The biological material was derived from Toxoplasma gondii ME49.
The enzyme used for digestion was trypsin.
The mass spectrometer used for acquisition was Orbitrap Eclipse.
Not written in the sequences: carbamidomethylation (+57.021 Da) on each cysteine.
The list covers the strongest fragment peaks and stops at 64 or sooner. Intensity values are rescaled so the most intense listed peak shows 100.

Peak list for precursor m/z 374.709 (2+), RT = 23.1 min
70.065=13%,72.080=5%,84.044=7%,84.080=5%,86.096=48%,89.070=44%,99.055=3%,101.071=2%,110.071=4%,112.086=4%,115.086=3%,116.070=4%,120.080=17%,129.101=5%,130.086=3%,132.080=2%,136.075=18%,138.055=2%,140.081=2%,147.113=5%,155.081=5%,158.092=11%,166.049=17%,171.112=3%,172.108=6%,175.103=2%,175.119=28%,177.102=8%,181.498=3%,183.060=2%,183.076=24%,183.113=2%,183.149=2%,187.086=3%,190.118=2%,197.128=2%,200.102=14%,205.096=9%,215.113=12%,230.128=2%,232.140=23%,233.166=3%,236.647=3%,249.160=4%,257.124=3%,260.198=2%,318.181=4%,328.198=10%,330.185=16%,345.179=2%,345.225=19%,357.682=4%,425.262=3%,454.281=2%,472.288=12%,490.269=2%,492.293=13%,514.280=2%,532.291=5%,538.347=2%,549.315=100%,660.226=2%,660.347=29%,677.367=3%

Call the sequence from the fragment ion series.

The 2+ precursor at m/z 374.709 corresponds to a neutral mass of 747.403 Da.

The y-ion series, read from the C-terminus, with a start of 19.018 (water plus a proton):
y1 175.119: +156.101 = R
y2 232.140: +57.021 = G
y3 345.225: +113.085 = L/I
y4 492.293: +147.068 = F
y5 549.315: +57.022 = G
y6 677.367: +128.052 = Q
Step from the final y ion to the whole peptide (MH+): 71.04 = A

b ladder, read from the N-terminal end, beginning with a proton (1.007):
b2 200.102: +199.095 = perhaps A + Q (order unknown)
b3 257.124: +57.022 = G

Match: AQGFLGR, calculated mass 747.403 Da. The steps do not tell L from I, so the letters chosen there are not shown by the ladders.

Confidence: 99%
Explained peaks: {"175.119": "y1+", "232.140": "y2+", "345.225": "y3+", "492.293": "y4+", "549.315": "y5+", "677.367": "y6+", "200.102": "b2+", "257.124": "b3+", "158.092": "y1-NH3+", "215.113": "y2-NH3+", "328.198": "y3-NH3+", "532.291": "y5-NH3+", "660.347": "y6-NH3+", "183.076": "b2-NH3+", "172.108": "a2+", "171.112": "int LG", "177.102": "int GF-CO", "205.096": "int GF", "318.181": "int GFL", "84.044": "imm. Q-NH3", "86.096": "imm. L/I", "101.071": "imm. Q", "112.086": "imm. R-NH3", "120.080": "imm. F"}